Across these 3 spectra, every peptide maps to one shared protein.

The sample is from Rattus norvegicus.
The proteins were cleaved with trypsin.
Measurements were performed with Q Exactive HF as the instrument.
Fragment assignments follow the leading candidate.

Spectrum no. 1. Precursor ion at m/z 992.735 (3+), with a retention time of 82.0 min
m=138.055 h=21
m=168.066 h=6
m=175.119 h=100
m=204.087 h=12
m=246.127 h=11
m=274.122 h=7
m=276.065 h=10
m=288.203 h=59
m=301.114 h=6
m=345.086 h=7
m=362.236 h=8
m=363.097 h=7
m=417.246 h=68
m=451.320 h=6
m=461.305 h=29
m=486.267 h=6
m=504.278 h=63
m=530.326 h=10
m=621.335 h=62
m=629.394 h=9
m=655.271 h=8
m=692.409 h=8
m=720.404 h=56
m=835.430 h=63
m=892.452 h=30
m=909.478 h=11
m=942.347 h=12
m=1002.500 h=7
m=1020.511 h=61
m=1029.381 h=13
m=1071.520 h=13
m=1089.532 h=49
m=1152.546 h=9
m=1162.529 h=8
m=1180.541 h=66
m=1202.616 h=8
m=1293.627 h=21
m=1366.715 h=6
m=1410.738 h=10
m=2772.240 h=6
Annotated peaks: 175.119: y1 +R | 288.203: y2 +L | 417.246: y3 +E | 504.278: y4 +S | 655.271: y5 +C[Trioxidation] | 942.347: y8 +GDD | 1029.381: y9 +S | 362.236: b1 +[TMTpro]-G | 461.305: b2 +V | 621.335: b3 +C[Carbamidomethyl] | 720.404: b4 +V | 835.430: b5 +D | 892.452: b6 +G | 1020.511: b7 +Q | 1180.541: b8 +C[Carbamidomethyl] | 1293.627: b9 +I | 486.267: y4-H2O | 1002.500: b7-H2O | 1162.529: b8-H2O | 692.409: a4 | 1152.546: a8 | 246.127: internal-C[Carbamidomethyl]I-CO | 274.122: internal-C[Carbamidomethyl]I | 276.065: internal-C[Carbamidomethyl]D | 301.114: internal-DGQ | 345.086: internal-C[Carbamidomethyl]DS-H2O | 363.097: internal-C[Carbamidomethyl]DS
Candidates, best first:
* [TMTpro]-GVC[Carbamidomethyl]VDGQC[Carbamidomethyl]IC[Carbamidomethyl]DSEYSGDDC[Trioxidation]SELR [strong, 90%]

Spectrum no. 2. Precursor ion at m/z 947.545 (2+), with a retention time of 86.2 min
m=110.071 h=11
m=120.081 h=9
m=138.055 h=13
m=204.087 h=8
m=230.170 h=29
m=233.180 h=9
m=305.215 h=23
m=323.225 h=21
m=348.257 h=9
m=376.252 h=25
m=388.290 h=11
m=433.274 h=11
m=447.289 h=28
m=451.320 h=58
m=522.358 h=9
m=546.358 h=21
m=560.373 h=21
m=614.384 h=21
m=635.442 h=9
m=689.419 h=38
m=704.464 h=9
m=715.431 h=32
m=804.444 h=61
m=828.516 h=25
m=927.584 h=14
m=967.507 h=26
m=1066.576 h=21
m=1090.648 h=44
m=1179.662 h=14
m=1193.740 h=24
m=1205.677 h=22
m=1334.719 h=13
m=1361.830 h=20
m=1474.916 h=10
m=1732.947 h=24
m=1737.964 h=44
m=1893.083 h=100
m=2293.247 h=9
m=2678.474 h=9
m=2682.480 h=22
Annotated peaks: 451.320: y1 +K[TMTpro] | 614.384: y2 +Y | 715.431: y3 +T | 828.516: y4 +L | 927.584: y5 +V | 1090.648: y6 +Y | 1205.677: y7 +N[Deamidated] | 1334.719: y8 +E | 376.252: b1 +[TMTpro]-A | 447.289: b2 +A | 560.373: b3 +I | 689.419: b4 +E | 804.444: b5 +N[Deamidated] | 967.507: b6 +Y | 1066.576: b7 +V | 1179.662: b8 +L | 348.257: a1 | 305.215: intact tag
Candidates, best first:
* [TMTpro]-AAIEN[Deamidated]YVLTYK[TMTpro] [very strong, 99%]

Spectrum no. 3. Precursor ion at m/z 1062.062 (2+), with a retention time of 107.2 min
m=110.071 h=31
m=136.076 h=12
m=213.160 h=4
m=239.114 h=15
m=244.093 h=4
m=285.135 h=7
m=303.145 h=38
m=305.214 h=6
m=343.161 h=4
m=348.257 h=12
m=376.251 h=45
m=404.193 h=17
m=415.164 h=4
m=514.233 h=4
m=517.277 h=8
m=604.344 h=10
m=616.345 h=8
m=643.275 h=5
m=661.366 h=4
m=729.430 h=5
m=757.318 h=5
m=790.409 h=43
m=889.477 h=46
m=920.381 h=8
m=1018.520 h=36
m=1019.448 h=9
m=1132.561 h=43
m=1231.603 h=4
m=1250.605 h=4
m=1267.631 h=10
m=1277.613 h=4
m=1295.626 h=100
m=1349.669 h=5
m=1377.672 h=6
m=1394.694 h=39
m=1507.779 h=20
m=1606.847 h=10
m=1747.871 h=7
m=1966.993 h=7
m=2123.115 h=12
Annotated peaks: 303.145: y2 +HF | 404.193: y3 +T | 517.277: y4 +L | 616.345: y5 +V | 729.430: y6 +I | 1747.871: y15 | 376.251: b1 +[TMTpro]-A | 604.344: b3 +PM | 661.366: b4 +G | 790.409: b5 +E | 889.477: b6 +V | 1018.520: b7 +E | 1132.561: b8 +N | 1295.626: b9 +Y | 1394.694: b10 +V | 1507.779: b11 +I | 1606.847: b12 +V | 285.135: y2-H2O | 1277.613: b9-H2O | 1377.672: b10-NH3 | 348.257: a1 | 1267.631: a9 | 2123.115: parent | 213.160: internal-VI | 239.114: internal-TH | 244.093: internal-EN | 343.161: internal-VEN | 415.164: internal-PMGE | 514.233: internal-PMGEV | 643.275: internal-PMGEVE | 110.071: Imm-H | 136.076: Imm-Y | 305.214: intact tag
Candidates, best first:
* [TMTpro]-APMGEVENYVIVLTHF [very strong, 99%]

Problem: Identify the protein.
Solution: Tenascin-R (Tnr, Q05546).

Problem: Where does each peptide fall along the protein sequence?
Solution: GVCVDGQCICDSEYSGDDCSELR (212-234), APMGEVENYVIVLTHF (973-988), AAIENYVLTYK (1064-1074).

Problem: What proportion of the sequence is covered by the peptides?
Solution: 4% coverage, from 50 of 1356 residues.